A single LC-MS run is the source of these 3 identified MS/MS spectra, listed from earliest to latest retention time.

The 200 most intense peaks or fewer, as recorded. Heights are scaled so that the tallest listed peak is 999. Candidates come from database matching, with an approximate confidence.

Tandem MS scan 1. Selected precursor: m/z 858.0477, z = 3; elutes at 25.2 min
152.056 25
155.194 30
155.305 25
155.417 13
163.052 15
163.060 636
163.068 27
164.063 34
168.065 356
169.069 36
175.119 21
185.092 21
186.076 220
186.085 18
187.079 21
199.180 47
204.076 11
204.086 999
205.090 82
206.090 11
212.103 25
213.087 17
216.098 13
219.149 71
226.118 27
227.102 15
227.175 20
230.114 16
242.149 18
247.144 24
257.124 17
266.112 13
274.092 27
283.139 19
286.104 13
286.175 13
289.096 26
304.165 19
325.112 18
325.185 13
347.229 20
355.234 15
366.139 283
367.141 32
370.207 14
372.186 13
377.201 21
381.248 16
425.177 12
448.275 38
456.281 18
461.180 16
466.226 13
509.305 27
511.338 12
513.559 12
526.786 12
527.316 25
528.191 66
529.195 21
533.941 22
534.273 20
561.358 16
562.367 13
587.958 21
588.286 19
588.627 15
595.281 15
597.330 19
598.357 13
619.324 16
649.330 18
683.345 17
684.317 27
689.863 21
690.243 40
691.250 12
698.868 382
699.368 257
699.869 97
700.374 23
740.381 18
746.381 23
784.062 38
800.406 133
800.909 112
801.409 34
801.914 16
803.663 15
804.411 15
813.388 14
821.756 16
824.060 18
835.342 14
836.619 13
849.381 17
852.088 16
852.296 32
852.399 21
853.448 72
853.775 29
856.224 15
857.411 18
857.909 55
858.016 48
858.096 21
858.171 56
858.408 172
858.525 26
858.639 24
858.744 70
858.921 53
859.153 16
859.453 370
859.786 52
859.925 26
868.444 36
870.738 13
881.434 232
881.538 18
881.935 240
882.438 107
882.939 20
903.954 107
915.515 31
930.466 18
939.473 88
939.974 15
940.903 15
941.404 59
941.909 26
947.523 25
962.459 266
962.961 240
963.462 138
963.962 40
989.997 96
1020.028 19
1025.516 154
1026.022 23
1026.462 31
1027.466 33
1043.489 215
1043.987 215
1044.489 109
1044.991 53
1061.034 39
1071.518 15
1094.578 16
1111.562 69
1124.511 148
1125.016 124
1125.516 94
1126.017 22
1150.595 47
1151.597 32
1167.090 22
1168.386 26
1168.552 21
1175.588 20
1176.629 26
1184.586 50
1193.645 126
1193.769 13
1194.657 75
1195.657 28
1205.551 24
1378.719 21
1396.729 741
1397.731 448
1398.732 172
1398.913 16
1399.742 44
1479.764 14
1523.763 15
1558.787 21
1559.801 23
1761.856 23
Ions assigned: [(347.229, "y3 +TVK"), (448.275, "y4 +T"), (561.358, "y5 +L"), (947.523, "y9"), (1094.578, "y10 +F"), (247.144, "b2 +VF"), (304.165, "b3 +G"), (746.381, "b7"), (930.466, "b9-H2O"), (219.149, "a2"), (168.065, "oxonium HexNAc-2H2O"), (186.076, "oxonium HexNAc-H2O"), (204.086, "oxonium HexNAc"), (366.139, "oxonium HexHexNAc"), (528.191, "oxonium Hex2HexNAc"), (533.941, "Y2+++"), (587.958, "Y3+++"), (597.330, "Y0++"), (698.868, "Y1++"), (800.406, "Y2++"), (881.434, "Y3++"), (962.459, "Y4++"), (1043.489, "Y5++"), (1193.645, "Y0"), (1396.729, "Y1"), (1761.856, "Y3"), (216.098, "internal-SQ"), (169.069, "oxonium HexNAc-2H2O M+1"), (187.079, "oxonium HexNAc-H2O M+1"), (205.090, "oxonium HexNAc M+1"), (367.141, "oxonium HexHexNAc M+1"), (529.195, "oxonium Hex2HexNAc M+1"), (534.273, "Y2+++ M+1"), (699.368, "Y1++ M+1"), (699.869, "Y1++ M+2"), (700.374, "Y1++ M+3"), (800.909, "Y2++ M+1"), (801.409, "Y2++ M+2"), (801.914, "Y2++ M+3"), (881.935, "Y3++ M+1"), (882.438, "Y3++ M+2"), (882.939, "Y3++ M+3"), (962.961, "Y4++ M+1"), (963.462, "Y4++ M+2"), (963.962, "Y4++ M+3"), (1043.987, "Y5++ M+1"), (1044.489, "Y5++ M+2"), (1044.991, "Y5++ M+3"), (1194.657, "Y0 M+1"), (1195.657, "Y0 M+2"), (1397.731, "Y1 M+1"), (1398.732, "Y1 M+2"), (1399.742, "Y1 M+3")]
Ranked matches:
- VFGSQN[Glycan:HexNAc2Hex6]LTTVK: fairly high
Bonds covered: 6 of 10 | Precursor neutral mass: 2571.121 Da

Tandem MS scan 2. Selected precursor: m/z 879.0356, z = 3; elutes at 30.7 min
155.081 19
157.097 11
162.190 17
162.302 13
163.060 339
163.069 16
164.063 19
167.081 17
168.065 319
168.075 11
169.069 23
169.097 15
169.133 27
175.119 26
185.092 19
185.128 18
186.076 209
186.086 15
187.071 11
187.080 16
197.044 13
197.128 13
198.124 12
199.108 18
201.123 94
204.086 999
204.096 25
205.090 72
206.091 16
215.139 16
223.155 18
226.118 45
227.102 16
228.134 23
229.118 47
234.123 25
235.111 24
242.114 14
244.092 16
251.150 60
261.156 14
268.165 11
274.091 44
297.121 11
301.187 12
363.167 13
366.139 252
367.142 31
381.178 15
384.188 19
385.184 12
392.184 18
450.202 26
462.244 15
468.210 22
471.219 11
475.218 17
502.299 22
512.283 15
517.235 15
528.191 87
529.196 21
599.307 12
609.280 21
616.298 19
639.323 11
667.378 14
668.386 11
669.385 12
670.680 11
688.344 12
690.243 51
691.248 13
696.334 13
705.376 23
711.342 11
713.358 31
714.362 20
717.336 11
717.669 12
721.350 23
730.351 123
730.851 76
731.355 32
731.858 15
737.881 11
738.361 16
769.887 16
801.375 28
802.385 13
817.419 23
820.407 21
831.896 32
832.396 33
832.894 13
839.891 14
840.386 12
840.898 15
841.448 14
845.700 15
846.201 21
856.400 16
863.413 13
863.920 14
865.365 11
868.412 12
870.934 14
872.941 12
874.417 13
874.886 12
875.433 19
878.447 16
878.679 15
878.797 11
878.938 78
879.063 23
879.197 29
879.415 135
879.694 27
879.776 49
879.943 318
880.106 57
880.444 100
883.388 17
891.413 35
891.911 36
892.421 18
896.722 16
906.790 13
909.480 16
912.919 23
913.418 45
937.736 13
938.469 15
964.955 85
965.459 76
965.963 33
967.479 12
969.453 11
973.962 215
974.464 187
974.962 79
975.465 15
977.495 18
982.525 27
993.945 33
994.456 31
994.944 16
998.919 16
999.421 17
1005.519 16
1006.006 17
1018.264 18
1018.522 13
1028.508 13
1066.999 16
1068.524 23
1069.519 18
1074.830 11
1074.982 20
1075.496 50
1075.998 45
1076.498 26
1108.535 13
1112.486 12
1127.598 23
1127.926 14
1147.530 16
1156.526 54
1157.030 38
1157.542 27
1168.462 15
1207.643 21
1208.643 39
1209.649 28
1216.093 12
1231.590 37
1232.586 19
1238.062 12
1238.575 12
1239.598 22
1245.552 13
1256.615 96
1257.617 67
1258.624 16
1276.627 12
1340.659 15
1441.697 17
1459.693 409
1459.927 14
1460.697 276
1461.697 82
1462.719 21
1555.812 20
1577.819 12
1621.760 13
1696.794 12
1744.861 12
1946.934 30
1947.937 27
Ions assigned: [(261.156, "y2 +NK"), (502.299, "y5 +GAL"), (229.118, "b2 +DI"), (392.184, "b3 +Y"), (883.388, "b8"), (475.218, "b4-H2O"), (201.123, "a2"), (168.065, "oxonium HexNAc-2H2O"), (186.076, "oxonium HexNAc-H2O"), (204.086, "oxonium HexNAc"), (366.139, "oxonium HexHexNAc"), (528.191, "oxonium Hex2HexNAc"), (730.351, "Y1++"), (831.896, "Y2++"), (912.919, "Y3++"), (993.945, "Y4++"), (1074.982, "Y5++"), (1256.615, "Y0"), (1459.693, "Y1"), (185.128, "internal-AL"), (228.134, "internal-LN"), (244.092, "internal-DGA"), (169.069, "oxonium HexNAc-2H2O M+1"), (187.080, "oxonium HexNAc-H2O M+1"), (205.090, "oxonium HexNAc M+1"), (206.091, "oxonium HexNAc M+2"), (367.142, "oxonium HexHexNAc M+1"), (529.196, "oxonium Hex2HexNAc M+1"), (730.851, "Y1++ M+1"), (731.355, "Y1++ M+2"), (731.858, "Y1++ M+3"), (832.396, "Y2++ M+1"), (832.894, "Y2++ M+2"), (913.418, "Y3++ M+1"), (994.456, "Y4++ M+1"), (1257.617, "Y0 M+1"), (1258.624, "Y0 M+2"), (1460.697, "Y1 M+1"), (1461.697, "Y1 M+2")]
Ranked matches:
- DIYTFDGALN[Glycan:HexNAc2Hex6]K: fairly high
Bonds covered: 5 of 10 | Precursor neutral mass: 2634.085 Da

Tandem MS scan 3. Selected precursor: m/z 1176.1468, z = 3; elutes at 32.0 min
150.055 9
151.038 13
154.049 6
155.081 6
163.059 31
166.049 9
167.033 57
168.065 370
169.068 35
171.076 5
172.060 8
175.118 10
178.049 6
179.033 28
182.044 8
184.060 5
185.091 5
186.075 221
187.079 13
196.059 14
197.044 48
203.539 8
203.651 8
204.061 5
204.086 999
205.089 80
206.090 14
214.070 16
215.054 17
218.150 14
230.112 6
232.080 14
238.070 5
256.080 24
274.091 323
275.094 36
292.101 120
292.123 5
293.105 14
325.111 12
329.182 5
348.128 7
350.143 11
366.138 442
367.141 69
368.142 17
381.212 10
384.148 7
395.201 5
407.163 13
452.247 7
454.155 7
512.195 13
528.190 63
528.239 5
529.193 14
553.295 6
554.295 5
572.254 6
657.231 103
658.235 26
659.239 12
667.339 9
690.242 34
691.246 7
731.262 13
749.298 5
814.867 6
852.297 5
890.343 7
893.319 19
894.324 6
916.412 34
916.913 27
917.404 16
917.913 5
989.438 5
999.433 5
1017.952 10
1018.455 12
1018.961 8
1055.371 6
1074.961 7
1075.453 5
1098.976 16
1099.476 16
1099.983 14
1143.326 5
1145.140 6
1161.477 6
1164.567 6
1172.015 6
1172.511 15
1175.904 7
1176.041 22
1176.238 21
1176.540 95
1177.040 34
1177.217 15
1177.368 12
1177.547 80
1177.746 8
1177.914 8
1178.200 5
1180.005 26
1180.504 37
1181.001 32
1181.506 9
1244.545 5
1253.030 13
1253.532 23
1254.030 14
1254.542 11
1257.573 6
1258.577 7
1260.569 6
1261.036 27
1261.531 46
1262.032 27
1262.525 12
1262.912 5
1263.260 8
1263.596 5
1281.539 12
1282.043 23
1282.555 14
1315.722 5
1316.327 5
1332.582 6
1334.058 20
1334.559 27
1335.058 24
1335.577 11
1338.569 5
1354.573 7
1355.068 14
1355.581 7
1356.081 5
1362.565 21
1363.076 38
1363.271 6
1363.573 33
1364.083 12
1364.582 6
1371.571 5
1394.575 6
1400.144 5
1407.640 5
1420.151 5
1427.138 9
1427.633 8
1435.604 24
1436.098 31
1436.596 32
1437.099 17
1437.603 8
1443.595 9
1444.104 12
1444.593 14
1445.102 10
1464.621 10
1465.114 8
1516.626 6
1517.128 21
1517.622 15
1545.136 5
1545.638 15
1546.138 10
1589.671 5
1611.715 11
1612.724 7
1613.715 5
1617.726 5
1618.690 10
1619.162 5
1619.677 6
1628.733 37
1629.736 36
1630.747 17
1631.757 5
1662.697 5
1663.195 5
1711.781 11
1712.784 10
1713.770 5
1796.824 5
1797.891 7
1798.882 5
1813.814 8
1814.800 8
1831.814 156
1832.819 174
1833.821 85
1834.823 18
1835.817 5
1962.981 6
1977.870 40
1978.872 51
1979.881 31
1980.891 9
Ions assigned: [(218.150, "y2 +AK"), (381.212, "y3 +Y"), (1172.511, "y10"), (168.065, "oxonium HexNAc-2H2O"), (186.075, "oxonium HexNAc-H2O"), (204.086, "oxonium HexNAc"), (274.091, "oxonium NeuAc-H2O"), (292.101, "oxonium NeuAc"), (366.138, "oxonium HexHexNAc"), (512.195, "oxonium HexHexNAcFuc"), (528.190, "oxonium Hex2HexNAc"), (657.231, "oxonium HexHexNAcNeuAc"), (916.412, "Y1++"), (1017.952, "Y2++"), (1098.976, "Y3++"), (1180.005, "Y4++"), (1261.036, "Y5++"), (1628.733, "Y0"), (1831.814, "Y1"), (1977.870, "Y1+Fuc"), (169.068, "oxonium HexNAc-2H2O M+1"), (187.079, "oxonium HexNAc-H2O M+1"), (205.089, "oxonium HexNAc M+1"), (206.090, "oxonium HexNAc M+2"), (275.094, "oxonium NeuAc-H2O M+1"), (293.105, "oxonium NeuAc M+1"), (367.141, "oxonium HexHexNAc M+1"), (368.142, "oxonium HexHexNAc M+2"), (529.193, "oxonium Hex2HexNAc M+1"), (658.235, "oxonium HexHexNAcNeuAc M+1"), (659.239, "oxonium HexHexNAcNeuAc M+2"), (916.913, "Y1++ M+1"), (1018.455, "Y2++ M+1"), (1018.961, "Y2++ M+2"), (1099.476, "Y3++ M+1"), (1099.983, "Y3++ M+2"), (1180.504, "Y4++ M+1"), (1181.001, "Y4++ M+2"), (1181.506, "Y4++ M+3"), (1261.531, "Y5++ M+1"), (1262.032, "Y5++ M+2"), (1262.525, "Y5++ M+3"), (1629.736, "Y0 M+1"), (1630.747, "Y0 M+2"), (1631.757, "Y0 M+3"), (1832.819, "Y1 M+1"), (1833.821, "Y1 M+2"), (1834.823, "Y1 M+3"), (1978.872, "Y1+Fuc M+1"), (1979.881, "Y1+Fuc M+2"), (1980.891, "Y1+Fuc M+3")]
Ranked matches:
- VDLEDFEN[Glycan:HexNAc4Hex4Fuc1NeuAc1]NTAYAK: fairly high
Bonds covered: 3 of 13 | Precursor neutral mass: 3525.419 Da

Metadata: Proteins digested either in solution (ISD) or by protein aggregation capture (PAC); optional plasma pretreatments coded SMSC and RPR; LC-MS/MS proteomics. Digestion enzyme: trypsin. Fragmentation mode: HCD.